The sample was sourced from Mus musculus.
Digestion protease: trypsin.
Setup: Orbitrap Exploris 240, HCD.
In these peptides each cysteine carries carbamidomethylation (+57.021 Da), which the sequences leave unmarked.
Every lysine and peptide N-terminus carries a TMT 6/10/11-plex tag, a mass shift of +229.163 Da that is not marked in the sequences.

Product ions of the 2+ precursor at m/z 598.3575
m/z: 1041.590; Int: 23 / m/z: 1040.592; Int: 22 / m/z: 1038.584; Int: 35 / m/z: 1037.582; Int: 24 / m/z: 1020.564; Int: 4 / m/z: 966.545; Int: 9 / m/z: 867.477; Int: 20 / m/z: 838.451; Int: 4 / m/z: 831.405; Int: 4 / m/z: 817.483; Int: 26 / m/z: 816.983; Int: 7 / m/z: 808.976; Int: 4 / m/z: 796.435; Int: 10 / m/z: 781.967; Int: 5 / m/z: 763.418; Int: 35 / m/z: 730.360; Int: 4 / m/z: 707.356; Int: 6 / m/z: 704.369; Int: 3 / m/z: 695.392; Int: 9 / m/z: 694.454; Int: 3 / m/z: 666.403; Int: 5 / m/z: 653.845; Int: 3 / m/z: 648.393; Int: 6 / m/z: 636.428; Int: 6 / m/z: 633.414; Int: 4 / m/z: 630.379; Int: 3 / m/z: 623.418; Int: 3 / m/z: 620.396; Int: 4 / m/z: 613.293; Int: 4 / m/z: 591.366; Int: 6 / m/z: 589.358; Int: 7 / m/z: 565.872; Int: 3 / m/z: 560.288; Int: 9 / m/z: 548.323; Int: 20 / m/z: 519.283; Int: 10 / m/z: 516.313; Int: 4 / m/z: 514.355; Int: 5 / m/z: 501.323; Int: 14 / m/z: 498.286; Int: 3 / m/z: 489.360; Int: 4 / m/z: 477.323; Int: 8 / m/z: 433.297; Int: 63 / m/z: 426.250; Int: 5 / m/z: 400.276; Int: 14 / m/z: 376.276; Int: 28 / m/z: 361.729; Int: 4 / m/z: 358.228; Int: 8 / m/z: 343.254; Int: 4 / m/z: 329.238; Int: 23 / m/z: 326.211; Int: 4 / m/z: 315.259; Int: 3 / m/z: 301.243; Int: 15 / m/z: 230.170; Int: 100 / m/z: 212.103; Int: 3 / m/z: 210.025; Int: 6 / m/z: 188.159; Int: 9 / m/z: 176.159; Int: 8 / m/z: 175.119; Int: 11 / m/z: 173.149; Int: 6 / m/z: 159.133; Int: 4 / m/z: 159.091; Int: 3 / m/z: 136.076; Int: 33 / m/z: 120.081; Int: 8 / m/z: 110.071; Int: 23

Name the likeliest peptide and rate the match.
VATFN(deam)GK (99%)

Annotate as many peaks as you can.
cleaved tag = 230.170, y(2)+ = 433.297, b(5)+ = 763.418, y(1)+ = 376.276, b(1)+ = 329.238, y(6)+ = 867.477, y(3)+ = 548.323, a(1)+ = 301.243, b(2)+ = 400.276, b(3)+ = 501.323, y(5)+ = 796.435, y(4)+ = 695.392, Imm-F = 120.081, prec-H2O++ = 589.358, b(4)+ = 648.393, a(4)+ = 620.396, b(4)-H2O+ = 630.379